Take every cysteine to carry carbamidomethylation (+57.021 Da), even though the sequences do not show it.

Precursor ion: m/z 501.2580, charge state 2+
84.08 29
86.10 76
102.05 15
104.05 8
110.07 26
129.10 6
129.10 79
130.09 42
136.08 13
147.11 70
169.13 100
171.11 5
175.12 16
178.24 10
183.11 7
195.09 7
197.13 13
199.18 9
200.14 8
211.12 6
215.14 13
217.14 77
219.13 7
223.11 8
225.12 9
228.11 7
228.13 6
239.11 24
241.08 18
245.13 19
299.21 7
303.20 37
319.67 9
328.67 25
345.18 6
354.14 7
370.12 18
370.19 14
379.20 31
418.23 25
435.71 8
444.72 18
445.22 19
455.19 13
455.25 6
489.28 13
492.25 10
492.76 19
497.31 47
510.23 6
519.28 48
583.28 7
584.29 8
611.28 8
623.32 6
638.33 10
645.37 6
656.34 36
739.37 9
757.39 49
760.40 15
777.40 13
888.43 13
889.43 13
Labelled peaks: 147.11 [y1 +K] | 303.20 [y3 +GV] | 418.23 [y4 +N[Deamidated]] | 519.28 [y5 +T] | 656.34 [y6 +H] | 328.67 [y6++] | 757.39 [y7 +T] | 379.20 [y7++] | 888.43 [y8 +M] | 444.72 [y8++] | 245.13 [b2 +LM] | 584.29 [b5 +THT] | 129.10 [y1-H2O] | 130.09 [y1-NH3] | 638.33 [y6-H2O] | 319.67 [y6-H2O++] | 739.37 [y7-H2O] | 370.19 [y7-H2O++] | 435.71 [y8-H2O++] | 217.14 [a2] | 492.25 [parent-H2O++] | 211.12 [internal-TH-CO] | 239.11 [internal-TH] | 354.14 [internal-HTN[Deamidated]] | 455.19 [internal-THTN[Deamidated]] | 84.08 [imm. K-NH3] | 86.10 [imm. L/I] | 104.05 [imm. M] | 110.07 [imm. H] | 445.22 [y8++ iso1] | 889.43 [y8 iso1]
What it could be:
- LMTHTN[Deamidated]GVK: firm, 99%
PTMs: deamidation on N6
Chemical formula: C42H72N12O14S
Monoisotopic mass: 1000.5012 Da
Error: +0.3 ppm
Intensity explained: 65%
Bonds covered: 7 of 8
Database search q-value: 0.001

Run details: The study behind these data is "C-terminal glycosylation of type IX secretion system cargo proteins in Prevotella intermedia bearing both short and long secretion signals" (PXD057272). Biological source: Prevotella intermedia ATCC 25611 = DSM 20706. For digestion, trypsin was used. Spectra were acquired on Orbitrap Fusion Lumos.